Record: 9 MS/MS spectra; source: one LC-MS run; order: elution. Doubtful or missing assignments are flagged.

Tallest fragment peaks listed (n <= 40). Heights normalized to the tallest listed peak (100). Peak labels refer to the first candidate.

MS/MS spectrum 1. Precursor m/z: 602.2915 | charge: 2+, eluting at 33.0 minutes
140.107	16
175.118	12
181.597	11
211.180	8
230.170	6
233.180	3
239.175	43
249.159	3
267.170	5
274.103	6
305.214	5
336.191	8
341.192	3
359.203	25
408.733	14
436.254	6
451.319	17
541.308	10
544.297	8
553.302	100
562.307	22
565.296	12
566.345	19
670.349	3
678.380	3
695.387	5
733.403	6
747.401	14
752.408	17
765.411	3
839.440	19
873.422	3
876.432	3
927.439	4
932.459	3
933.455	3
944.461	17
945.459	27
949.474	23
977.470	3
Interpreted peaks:
175.118 → y1 +R
359.203 → y3 +PS
436.254 → b1 +(+304.21)-M
565.296 → b2 +E
678.380 → b3 +L
341.192 → y3-H2O
541.308 → y5-H3PO4
670.349 → y6-H3PO4
747.401 → b4-H3PO4
553.302 → p-H3PO4++
305.214 → whole tag
Hits:
#1 (+304.21)-MELS(+79.97)PSR - very likely, 95%

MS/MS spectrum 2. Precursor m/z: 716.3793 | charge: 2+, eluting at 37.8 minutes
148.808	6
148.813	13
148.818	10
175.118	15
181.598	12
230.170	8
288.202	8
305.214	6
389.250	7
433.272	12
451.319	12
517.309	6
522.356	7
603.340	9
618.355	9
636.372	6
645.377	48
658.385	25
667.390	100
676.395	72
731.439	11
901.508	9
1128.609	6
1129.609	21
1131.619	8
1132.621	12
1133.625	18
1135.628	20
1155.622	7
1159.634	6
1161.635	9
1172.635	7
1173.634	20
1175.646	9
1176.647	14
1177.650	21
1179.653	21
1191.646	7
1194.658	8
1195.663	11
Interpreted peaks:
175.118 → y1 +R
288.202 → y2 +I
389.250 → y3 +T
517.309 → y4 +Q
618.355 → y5 +T
731.439 → y6 +I
433.272 → b1 +(+304.21)-Q
901.508 → y8-H3PO4
603.340 → b3-H3PO4
667.390 → p-H3PO4++
305.214 → whole tag
Hits:
#1 (+304.21)-QTS(+79.97)ITQTIR - likely, 70%
#2 (+304.21)-QT(+79.97)SITQTIR - long shot, 30%

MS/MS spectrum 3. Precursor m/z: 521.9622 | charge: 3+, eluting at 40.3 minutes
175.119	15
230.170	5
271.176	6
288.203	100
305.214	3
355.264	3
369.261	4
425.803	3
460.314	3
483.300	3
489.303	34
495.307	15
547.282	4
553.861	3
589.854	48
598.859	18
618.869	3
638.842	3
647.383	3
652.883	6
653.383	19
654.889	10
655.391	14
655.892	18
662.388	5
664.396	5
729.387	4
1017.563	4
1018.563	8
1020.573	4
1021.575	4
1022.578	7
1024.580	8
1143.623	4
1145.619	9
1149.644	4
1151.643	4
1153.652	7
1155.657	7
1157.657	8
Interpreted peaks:
175.119 → y1 +R
288.203 → y2 +L
547.282 → y5 +SGD
369.261 → b1++ +(+304.21)-K(+304.21)
425.803 → b2++ +L
638.842 → b6++
271.176 → y2-NH3
729.387 → y7-H3PO4
460.314 → b3-H3PO4++
589.854 → b6-H3PO4++
489.303 → p-H3PO4+++
305.214 → whole tag
Hits:
#1 (+304.21)-K(+304.21)LS(+79.97)SGDLR - near certain, 98%

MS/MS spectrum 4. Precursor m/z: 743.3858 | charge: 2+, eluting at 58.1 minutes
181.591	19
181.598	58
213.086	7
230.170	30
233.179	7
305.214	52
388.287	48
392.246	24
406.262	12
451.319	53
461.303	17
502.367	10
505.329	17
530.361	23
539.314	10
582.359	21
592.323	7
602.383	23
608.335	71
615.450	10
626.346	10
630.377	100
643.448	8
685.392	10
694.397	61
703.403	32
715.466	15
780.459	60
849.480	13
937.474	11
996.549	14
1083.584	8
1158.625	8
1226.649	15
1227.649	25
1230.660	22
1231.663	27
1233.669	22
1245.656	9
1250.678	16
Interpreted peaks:
451.319 → y1 +K(+304.21)
582.359 → y2 +M
780.459 → y4 +PT
392.246 → b1 +(+304.21)-S
539.314 → b2 +F
849.480 → y5-H3PO4
996.549 → y6-H3PO4
608.335 → b3-H3PO4
937.474 → b6-H3PO4
694.397 → p-H3PO4++
305.214 → whole tag
Hits:
#1 (+304.21)-SFS(+79.97)PTMK(+304.21) - near certain, 98%

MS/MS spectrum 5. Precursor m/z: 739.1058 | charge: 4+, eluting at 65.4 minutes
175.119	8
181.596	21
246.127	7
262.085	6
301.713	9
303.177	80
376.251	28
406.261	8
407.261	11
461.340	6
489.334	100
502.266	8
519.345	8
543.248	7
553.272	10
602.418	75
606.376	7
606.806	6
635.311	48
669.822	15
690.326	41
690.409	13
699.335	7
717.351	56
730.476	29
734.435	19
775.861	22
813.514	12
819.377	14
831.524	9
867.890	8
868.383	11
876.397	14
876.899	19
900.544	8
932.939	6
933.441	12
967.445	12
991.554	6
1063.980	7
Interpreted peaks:
175.119 → y1 +R
303.177 → y2 +Q
717.351 → y6
635.311 → y11++
376.251 → b1 +(+304.21)-A
489.334 → b2 +L
602.418 → b3 +I
730.476 → b4 +Q
831.524 → b5 +T
991.554 → b6 +C(+57.02)
699.335 → y6-H2O
669.822 → y12-H3PO4++
775.861 → y14-H3PO4++
819.377 → y15-H3PO4++
876.397 → y16-H3PO4++
932.939 → y17-H3PO4++
813.514 → b5-H2O
461.340 → a2
262.085 → int TC(+57.02)
553.272 → int PPRSD
876.899 → y16-H3PO4++ iso1
933.441 → y17-H3PO4++ iso1
Hits:
#1 (+304.21)-ALIQTC(+57.02)LNSPDS(+79.97)PPRSDPTTDQR - near certain, 98%

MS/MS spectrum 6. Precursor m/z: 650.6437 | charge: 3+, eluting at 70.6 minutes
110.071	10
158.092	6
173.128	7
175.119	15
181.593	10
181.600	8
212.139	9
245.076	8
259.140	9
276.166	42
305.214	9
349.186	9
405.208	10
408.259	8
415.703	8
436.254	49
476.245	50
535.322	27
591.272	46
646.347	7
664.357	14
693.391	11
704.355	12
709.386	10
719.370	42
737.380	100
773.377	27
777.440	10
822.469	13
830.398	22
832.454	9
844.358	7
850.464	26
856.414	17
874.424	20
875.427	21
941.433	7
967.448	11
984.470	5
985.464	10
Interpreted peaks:
175.119 → y1 +R
276.166 → y2 +T
405.208 → y3 +E
476.245 → y4 +A
591.272 → y5 +D
704.355 → y6 +L
436.254 → b1 +(+304.21)-M
535.322 → b2 +V
737.380 → b4 +DS
850.464 → b5 +L
158.092 → y1-NH3
259.140 → y2-NH3
773.377 → y7-H3PO4
874.424 → y8-H3PO4
719.370 → b4-H2O
832.454 → b5-H2O
408.259 → a1
709.386 → a4
822.469 → a5
305.214 → whole tag
875.427 → y8-H3PO4 iso1
Hits:
#1 (+304.21)-MVDSLQTS(+79.97)LDAETR - very likely, 95%

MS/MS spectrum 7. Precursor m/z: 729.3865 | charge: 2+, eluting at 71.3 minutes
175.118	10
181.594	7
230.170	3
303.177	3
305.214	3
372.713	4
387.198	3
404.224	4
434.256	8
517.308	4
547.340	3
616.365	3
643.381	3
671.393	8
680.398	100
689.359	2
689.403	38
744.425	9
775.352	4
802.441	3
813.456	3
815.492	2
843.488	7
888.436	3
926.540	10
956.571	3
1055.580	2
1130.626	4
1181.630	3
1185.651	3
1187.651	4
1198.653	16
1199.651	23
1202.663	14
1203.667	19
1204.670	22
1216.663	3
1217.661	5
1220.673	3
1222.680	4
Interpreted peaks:
175.118 → y1 +R
303.177 → y2 +Q
404.224 → y3 +T
517.308 → y4 +L
434.256 → b1 +(+304.21)-E
547.340 → b2 +L
387.198 → y3-NH3
813.456 → y7-H3PO4
926.540 → y8-H3PO4
616.365 → b3-H3PO4
843.488 → b5-H3PO4
956.571 → b6-H3PO4
680.398 → p-H3PO4++
305.214 → whole tag
Hits:
#1 (+304.21)-ELS(+79.97)QVLTQR - near certain, 99%

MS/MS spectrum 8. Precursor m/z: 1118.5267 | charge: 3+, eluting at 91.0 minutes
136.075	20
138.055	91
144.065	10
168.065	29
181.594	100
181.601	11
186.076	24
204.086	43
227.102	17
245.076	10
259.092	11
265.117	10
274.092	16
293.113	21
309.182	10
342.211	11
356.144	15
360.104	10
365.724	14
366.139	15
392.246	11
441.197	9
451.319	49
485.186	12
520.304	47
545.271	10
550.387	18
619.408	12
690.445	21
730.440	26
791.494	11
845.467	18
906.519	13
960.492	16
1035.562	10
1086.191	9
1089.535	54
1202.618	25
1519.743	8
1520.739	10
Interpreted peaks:
451.319 → y1 +K(+304.21)
550.387 → y2 +V
392.246 → b1 +(+304.21)-S
520.304 → b2 +Q
730.440 → b4 +PI
845.467 → b5 +D
960.492 → b6 +D
1089.535 → b7 +E
1202.618 → b8 +I
619.408 → y3-H3PO4
690.445 → y4-H3PO4
791.494 → y5-H3PO4
906.519 → y6-H3PO4
1035.562 → y7-H3PO4
1519.743 → y11-H3PO4
227.102 → int PE
245.076 → int DE
259.092 → int EE
265.117 → int YE-CO
293.113 → int YE
356.144 → int PEE
360.104 → int DDE
441.197 → int PIDD
485.186 → int PEEE
136.075 → imm. Y
1520.739 → y11-H3PO4 iso1
Hits:
#1 (+304.21)-SQPIDDEIYEELPEEEEDTAS(+79.97)VK(+304.21) - near certain, 99%

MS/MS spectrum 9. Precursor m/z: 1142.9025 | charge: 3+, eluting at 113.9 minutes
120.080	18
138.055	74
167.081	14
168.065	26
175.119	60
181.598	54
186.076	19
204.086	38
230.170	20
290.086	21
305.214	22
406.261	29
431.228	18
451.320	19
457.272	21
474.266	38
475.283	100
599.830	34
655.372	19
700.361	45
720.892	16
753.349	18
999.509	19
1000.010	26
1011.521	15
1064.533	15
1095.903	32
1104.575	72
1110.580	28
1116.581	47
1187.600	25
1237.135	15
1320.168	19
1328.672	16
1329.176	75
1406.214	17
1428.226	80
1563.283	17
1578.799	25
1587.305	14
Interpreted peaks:
175.119 → y1 +R
474.266 → y4 +AVE
700.361 → y6 +PE
599.830 → y11++
720.892 → y13++ +LE
999.509 → y18++
1328.672 → y24++
406.261 → b1 +(+304.21)-T
1011.521 → y9-NH3
1110.580 → y10-NH3
1320.168 → y24-NH3++
475.283 → b2-H3PO4
753.349 → b4-H2O
1428.226 → b24-H3PO4++
431.228 → int PSVF
120.080 → imm. F
305.214 → whole tag
1000.010 → y18++ iso1
Hits:
#1 (+304.21)-TS(+79.97)PTPSVFVELGEEELEAVTARPEAVER - very likely, 85%

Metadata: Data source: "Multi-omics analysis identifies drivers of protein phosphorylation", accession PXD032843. Sample: Mus musculus. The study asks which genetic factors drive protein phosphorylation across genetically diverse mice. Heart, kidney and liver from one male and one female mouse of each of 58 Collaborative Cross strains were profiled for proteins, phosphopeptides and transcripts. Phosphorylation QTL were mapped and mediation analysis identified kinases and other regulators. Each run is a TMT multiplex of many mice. The protein sample was treated with trypsin for digestion. The technique used to fragment the peptides was HCD.